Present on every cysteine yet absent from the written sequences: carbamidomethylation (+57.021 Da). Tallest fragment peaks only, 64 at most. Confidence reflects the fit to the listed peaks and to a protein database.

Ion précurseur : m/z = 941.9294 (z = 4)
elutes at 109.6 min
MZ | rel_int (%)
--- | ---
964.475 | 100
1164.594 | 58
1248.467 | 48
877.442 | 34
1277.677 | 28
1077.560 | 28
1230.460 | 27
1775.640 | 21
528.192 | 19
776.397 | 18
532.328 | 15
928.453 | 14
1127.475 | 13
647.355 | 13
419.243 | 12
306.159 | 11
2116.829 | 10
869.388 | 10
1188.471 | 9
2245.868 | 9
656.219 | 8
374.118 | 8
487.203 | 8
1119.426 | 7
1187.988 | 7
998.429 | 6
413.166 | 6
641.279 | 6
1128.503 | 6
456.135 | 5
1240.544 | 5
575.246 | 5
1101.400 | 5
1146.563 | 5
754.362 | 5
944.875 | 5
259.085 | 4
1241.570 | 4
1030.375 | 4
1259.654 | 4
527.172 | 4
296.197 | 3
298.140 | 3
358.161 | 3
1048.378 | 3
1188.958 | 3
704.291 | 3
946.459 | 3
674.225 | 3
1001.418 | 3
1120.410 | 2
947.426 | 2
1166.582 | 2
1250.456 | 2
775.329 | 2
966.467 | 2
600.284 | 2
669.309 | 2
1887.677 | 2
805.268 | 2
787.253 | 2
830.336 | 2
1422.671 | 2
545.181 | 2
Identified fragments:
964.475,y8
1164.594,y10
1248.467,b12
877.442,y7
1277.677,y11
1077.560,y9
1230.460,b12-H2O
1775.640,b17
528.192,internal PEADD
776.397,y6
532.328,y4
647.355,y5
419.243,y3
306.159,y2
2116.829,b20
2245.868,b21
656.219,b7-H2O
374.118,internal DEE
487.203,internal LDEE
1119.426,b11
413.166,internal DAEP
641.279,internal PEADDI
456.135,b5-H2O
944.875,b18²⁺
1030.375,b10-H2O
1259.654,y11-H2O
527.172,b6-H2O
298.140,internal AEP
358.161,internal LDE
1048.378,b10
946.459,y8-H2O
674.225,b7
1001.418,b19²⁺
805.268,b8
787.253,b8-H2O
545.181,b6
Potential peptides:
#1 EGDGDAEMKDAEPEADDILDEEILSLSTEDILMR [firm]
Formula: C155H250N38O66S2; Calculated mass: 3763.6816 Da; Share of listed intensity explained: 81%; Bonds covered: 21 of 33; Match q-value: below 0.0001; From protein: 26S proteasome regulatory subunit 6A (SMACR_07333, A0A8S8ZH55); Protein positions: 31-64; Observed mass: 3763.688 Da

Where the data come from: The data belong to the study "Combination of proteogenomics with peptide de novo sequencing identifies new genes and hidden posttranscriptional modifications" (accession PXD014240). Taxon: Sordaria macrospora. Sample details: strain: R19027 (wild type); genotype: wild type; genome: PRJNA391581; material: mycelium; time: 7 days; medium: BMM liquid medium; method: trypsin digestion, pH 8. The digestion used trypsin.